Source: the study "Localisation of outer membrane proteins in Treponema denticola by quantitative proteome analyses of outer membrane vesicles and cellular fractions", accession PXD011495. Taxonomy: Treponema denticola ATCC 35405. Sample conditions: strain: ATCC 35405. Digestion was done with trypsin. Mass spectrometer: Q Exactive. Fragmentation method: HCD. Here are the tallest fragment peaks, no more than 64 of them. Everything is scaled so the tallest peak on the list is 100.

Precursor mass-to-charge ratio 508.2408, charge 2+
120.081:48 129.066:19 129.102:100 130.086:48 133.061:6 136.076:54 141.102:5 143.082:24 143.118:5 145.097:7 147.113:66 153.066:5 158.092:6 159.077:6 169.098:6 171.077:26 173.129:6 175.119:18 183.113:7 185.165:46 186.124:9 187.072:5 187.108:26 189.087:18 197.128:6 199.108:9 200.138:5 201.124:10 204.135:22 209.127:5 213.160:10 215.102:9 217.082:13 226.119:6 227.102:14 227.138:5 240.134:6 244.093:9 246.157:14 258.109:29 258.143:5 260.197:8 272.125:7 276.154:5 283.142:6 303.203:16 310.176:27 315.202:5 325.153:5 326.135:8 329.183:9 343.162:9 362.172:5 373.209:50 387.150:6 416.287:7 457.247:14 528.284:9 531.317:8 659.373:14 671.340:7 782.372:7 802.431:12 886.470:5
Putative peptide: TDQE[+14.0157]AFYK (strong)
Formula: C46H66N10O16
Calculated monoisotopic mass: 1014.4658 Da
Mass error: +1.2 ppm
Explained intensity: 44%
Source protein: peptidylprolyl isomerase (TDE_2391, Q73JM6)
Protein positions: 173-180
Species: Treponema denticola
Fragment matches:
120.081 48 Imm-F
129.066 19 ?
129.102 100 y1-H2O
130.086 48 y1-NH3
133.061 6 ?
136.076 54 Imm-Y
141.102 5 ?
143.082 24 ?
143.118 5 ?
145.097 7 ?
147.113 66 y1
153.066 5 ?
158.092 6 ?
159.077 6 ?
169.098 6 ?
171.077 26 ?
173.129 6 ?
175.119 18 ?
183.113 7 ?
185.165 46 ?
186.124 9 ?
187.072 5 ?
187.108 26 ?
189.087 18 a2
197.128 6 ?
199.108 9 ?
200.138 5 ?
201.124 10 ?
204.135 22 ?
209.127 5 ?
213.160 10 ?
215.102 9 ?
217.082 13 b2
226.119 6 ?
227.102 14 ?
227.138 5 ?
240.134 6 ?
244.093 9 ?
246.157 14 ?
258.109 29 ?
258.143 5 ?
260.197 8 ?
272.125 7 ?
276.154 5 ?
283.142 6 ?
303.203 16 ?
310.176 27 y2
315.202 5 ?
325.153 5 int QE[+14.0157]A-H2O
326.135 8 ?
329.183 9 ?
343.162 9 int QE[+14.0157]A
362.172 5 int E[+14.0157]AF
373.209 50 ?
387.150 6 int DQE[+14.0157]
416.287 7 ?
457.247 14 y3
528.284 9 y4
531.317 8 ?
659.373 14 ?
671.340 7 y5
782.372 7 y6-NH3
802.431 12 ?
886.470 5 ?